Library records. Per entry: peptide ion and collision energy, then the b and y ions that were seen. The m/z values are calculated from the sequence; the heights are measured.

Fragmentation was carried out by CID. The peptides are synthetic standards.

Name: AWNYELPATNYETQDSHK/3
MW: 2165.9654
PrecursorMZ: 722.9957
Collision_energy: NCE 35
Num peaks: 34
258.124 8 b2
284.172 1 y2
358.172 1 y6(2+)
371.204 1 y3
372.167 5 b3
422.693 1 y7(2+)
486.231 1 y4
504.225 1 y8(2+)
535.230 5 b4
561.247 1 y9(2+)
611.770 1 y10(2+)
614.289 1 y5
647.289 3 y11(2+)
664.273 4 b5
695.815 39 y12(2+)
715.337 1 y6
752.357 15 y13(2+)
777.357 5 b6
844.380 1 y7
874.409 1 b7
898.410 41 y15(2+)
945.446 1 b8
955.432 100 y16(2+)
1007.443 1 y8
1046.494 1 b9
1048.471 1 y17(2+)
1121.486 1 y9
1160.537 1 b10
1222.533 1 y10
1293.571 1 y11
1390.623 1 y12
1452.643 1 b12
1503.707 1 y13
1795.813 1 y15

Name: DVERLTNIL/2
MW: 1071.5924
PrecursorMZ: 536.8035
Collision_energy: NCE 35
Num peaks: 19
215.103 6 b2
245.186 23 y2
307.169 1 b5(2+)
344.145 2 b3
357.693 1 b6(2+)
359.229 16 y3
365.235 1 y6(2+)
429.756 2 y7(2+)
460.277 11 y4
479.290 3 y8(2+)
500.246 9 b4
573.361 4 y5
613.330 22 b5
714.378 53 b6
729.462 6 y6
828.421 100 b7
858.504 16 y7
941.505 54 b8
957.573 1 y8

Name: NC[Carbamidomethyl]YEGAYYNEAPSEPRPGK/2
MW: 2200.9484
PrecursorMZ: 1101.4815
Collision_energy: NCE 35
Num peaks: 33
438.144 4 b3
457.288 1 y4
534.278 1 y10(2+)
554.341 47 y5
567.187 6 b4
591.299 1 y11(2+)
624.208 1 b5
683.383 3 y6
695.245 5 b6
770.416 5 y7
818.392 5 y15(2+)
858.309 6 b7
867.468 100 y8
882.913 2 y16(2+)
938.505 47 y9
999.918 1 b17(2+)
1021.372 8 b8
1028.429 2 b18(2+)
1067.548 12 y10
1135.415 2 b9
1181.591 30 y11
1264.458 11 b10
1335.495 20 b11
1344.654 26 y12
1432.547 1 b12
1507.718 22 y13
1519.579 1 b13
1578.755 6 y14
1635.776 25 y15
1648.622 16 b14
1764.819 3 y16
1901.776 8 b16
1927.882 3 y17

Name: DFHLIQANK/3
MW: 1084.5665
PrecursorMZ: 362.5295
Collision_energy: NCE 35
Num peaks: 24
131.081 1 y2(2+)
147.113 5 y1
166.600 1 y3(2+)
200.584 3 b3(2+)
230.629 22 y4(2+)
257.126 1 b4(2+)
261.156 8 y2
263.103 7 b2
287.171 4 y5(2+)
313.668 40 b5(2+)
332.193 98 y3
377.698 26 b6(2+)
400.162 3 b3
412.243 23 y7(2+)
413.216 16 b7(2+)
460.251 100 y4
485.777 10 y8(2+)
513.246 19 b4
573.336 1 y5
626.330 24 b5
686.420 1 y6
754.388 2 b6
823.478 1 y7
825.425 1 b7

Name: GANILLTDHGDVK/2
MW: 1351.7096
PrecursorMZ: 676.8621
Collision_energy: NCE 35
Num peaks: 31
243.109 8 b3
246.181 23 y2
335.661 1 y6(2+)
356.193 14 b4
361.208 3 y3
386.185 1 y7(2+)
418.230 7 y4
442.727 1 y8(2+)
468.251 1 b9(2+)
469.277 15 b5
496.762 1 b10(2+)
499.269 3 y9(2+)
554.275 4 b11(2+)
555.289 34 y5
555.811 34 y10(2+)
582.361 12 b6
603.809 1 b12(2+)
612.833 16 y11(2+)
648.351 3 y12(2+)
670.315 3 y6
683.409 2 b7
771.363 67 y7
798.436 3 b8
884.447 90 y8
935.495 8 b9
992.516 4 b10
997.531 76 y9
1107.543 100 b11
1110.615 6 y10
1206.611 20 b12
1224.658 2 y11

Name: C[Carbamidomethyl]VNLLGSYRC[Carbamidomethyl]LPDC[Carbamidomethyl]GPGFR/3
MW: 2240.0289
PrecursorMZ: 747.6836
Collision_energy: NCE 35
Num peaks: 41
260.106 5 b2
322.187 1 y2
347.160 1 y6(2+)
374.149 11 b3
379.209 1 y3
404.674 1 y7(2+)
453.200 11 y8(2+)
476.262 2 y4
487.233 13 b4
532.271 2 b9(2+)
533.283 3 y5
589.758 2 y10(2+)
600.317 12 b5
612.287 10 b10(2+)
657.339 2 b6
667.808 7 y11(2+)
668.829 22 b11(2+)
693.314 10 y6
717.355 5 b12(2+)
744.371 1 b7
774.869 2 b13(2+)
792.856 5 y13(2+)
808.341 3 y7
821.367 100 y14(2+)
854.884 1 b14(2+)
877.909 48 y15(2+)
883.395 3 b15(2+)
905.393 37 y8
907.434 9 b8
931.921 1 b16(2+)
934.451 17 y16(2+)
960.432 2 b17(2+)
991.472 70 y17(2+)
1018.477 2 y9
1033.966 1 b18(2+)
1041.006 2 y18(2+)
1063.535 2 b9
1178.508 2 y10
1223.566 1 b10
1334.609 1 y11
1336.650 4 b11